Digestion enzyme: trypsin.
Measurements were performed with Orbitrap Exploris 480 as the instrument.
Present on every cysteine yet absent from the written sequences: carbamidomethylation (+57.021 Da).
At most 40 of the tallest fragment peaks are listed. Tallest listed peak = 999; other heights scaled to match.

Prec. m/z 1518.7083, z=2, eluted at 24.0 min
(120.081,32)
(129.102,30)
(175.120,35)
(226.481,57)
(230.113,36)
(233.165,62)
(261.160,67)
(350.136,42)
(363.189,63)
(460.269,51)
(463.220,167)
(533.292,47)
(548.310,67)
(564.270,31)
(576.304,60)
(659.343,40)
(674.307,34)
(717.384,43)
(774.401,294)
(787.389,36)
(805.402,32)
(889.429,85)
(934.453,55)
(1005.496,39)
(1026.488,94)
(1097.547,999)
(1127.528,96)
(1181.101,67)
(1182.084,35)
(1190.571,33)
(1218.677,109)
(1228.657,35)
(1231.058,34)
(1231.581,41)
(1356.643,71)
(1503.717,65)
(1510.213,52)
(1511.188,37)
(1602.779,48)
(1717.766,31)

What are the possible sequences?
LFSDITQEANAEDVFTQTHDGPSGLSEK
Posterior probability: 99%

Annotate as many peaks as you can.
m/z 120.08: immonium F
m/z 129.10: y1-H2O+
m/z 230.11: int TQ
m/z 233.17: a2+
m/z 261.16: b2+
m/z 350.14: int FSD
m/z 363.19: y3+
m/z 463.22: b4+
m/z 533.29: y5+
m/z 548.31: a5+
m/z 576.30: b5+
m/z 659.34: b6-H2O+
m/z 717.38: y7+
m/z 774.40: y8+
m/z 889.43: y9+
m/z 934.45: b8+
m/z 1005.50: b9+
m/z 1026.49: y10+
m/z 1127.53: y11+
m/z 1190.57: b11+
m/z 1231.06: y23++
m/z 1356.64: y13+
m/z 1503.72: y14+
m/z 1602.78: y15+

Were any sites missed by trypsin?
Missed sites: 0.

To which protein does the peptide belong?
DNA polymerase alpha-binding protein (CTF4, Q01454), residues 396 to 423.